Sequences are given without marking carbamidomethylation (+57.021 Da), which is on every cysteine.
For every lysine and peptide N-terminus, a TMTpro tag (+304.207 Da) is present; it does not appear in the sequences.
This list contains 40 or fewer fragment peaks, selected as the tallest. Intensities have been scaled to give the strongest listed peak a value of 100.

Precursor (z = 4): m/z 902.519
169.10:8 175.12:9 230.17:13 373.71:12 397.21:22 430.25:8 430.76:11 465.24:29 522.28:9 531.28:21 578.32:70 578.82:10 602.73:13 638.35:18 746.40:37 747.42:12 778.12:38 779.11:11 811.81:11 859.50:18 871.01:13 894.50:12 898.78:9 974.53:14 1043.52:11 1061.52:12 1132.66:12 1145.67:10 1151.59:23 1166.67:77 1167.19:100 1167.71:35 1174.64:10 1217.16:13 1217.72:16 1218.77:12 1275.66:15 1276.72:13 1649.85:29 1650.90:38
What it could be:
  CIPALDSLTPANEDQKIGIEIIKR - 90%
PTMs: only the fixed ones | Elemental formula: C141[13C]21H275N35[15N]6O47S | Monoisotopic mass: 3606.0636 Da | Backbone bonds with an ion: 9 of 23 | Source protein: 60 kDa heat shock protein, mitochondrial (HSPD1, P10809) | Stretches of unproven order: P3-A4, S7-L8, P10-D14, Q15-K23
Matched peaks:
- 175.12: y1
- 397.21: internal PALD
- 465.24: b1
- 578.32: b2
- 602.73: y10+++
- 746.40: b4
- 778.12: y15+++
- 811.81: y16+++
- 859.50: b5
- 974.53: b6
- 1166.67: y15++
- 1174.64: b8

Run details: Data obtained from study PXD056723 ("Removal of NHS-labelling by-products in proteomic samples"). The study's record names Homo sapiens and Bos taurus. Recorded for this sample: strain: Expi293; material: cell line tryptic peptides; treatment: Tris quench. Protein digestion was performed with trypsin. Run on Orbitrap Ascend, fragmented with HCD.